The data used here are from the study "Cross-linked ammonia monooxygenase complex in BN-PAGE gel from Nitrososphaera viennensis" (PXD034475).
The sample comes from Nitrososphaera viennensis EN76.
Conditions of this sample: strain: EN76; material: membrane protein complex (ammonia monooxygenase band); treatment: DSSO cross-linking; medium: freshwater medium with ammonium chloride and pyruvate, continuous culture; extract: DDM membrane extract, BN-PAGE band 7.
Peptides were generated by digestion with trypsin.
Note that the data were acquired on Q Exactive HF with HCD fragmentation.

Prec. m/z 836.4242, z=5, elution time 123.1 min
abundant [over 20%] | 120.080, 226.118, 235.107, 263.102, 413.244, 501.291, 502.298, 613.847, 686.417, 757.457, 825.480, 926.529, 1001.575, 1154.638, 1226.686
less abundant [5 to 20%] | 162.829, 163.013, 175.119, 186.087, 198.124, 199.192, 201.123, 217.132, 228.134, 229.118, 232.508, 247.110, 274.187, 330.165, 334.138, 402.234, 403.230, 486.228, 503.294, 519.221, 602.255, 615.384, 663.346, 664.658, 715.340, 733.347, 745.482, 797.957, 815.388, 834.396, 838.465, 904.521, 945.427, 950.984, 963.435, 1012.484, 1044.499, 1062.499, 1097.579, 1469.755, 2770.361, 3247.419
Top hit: DFAGQTLTEVTAGQQVFLSTAITNNQDTPQPFAAIVEVR
Assignment confidence: strong, 90%
PTMs: none
Elemental formula: C184H289N49O62
Bonds covered: 17 of 38
Species: Nitrososphaera viennensis
Stretches of unproven order: D1-F2, G4-Q5, T6-L7, T11-T28, P29-Q30
Peak labels: 175.119 y1; 274.187 y2; 403.230 y3; 502.298 y4; 615.384 y5; 686.417 y6; 757.457 y7; 904.521 y8; 1001.575 y9; 501.291 y9++; 1226.686 y11; 613.847 y11++; 263.102 b2; 334.138 b3; 519.221 b5; 733.347 b7; 834.396 b8; 963.435 b9; 1062.499 b10; 602.255 b6-H2O; 715.340 b7-H2O; 945.427 b9-H2O; 1044.499 b10-H2O; 235.107 a2; 186.087 internal GQ; 198.124 internal PQ-CO; 201.123 internal VT; 226.118 internal PQ; 228.134 internal QV; 229.118 internal EV; 330.165 internal TEV; 120.080 Imm-F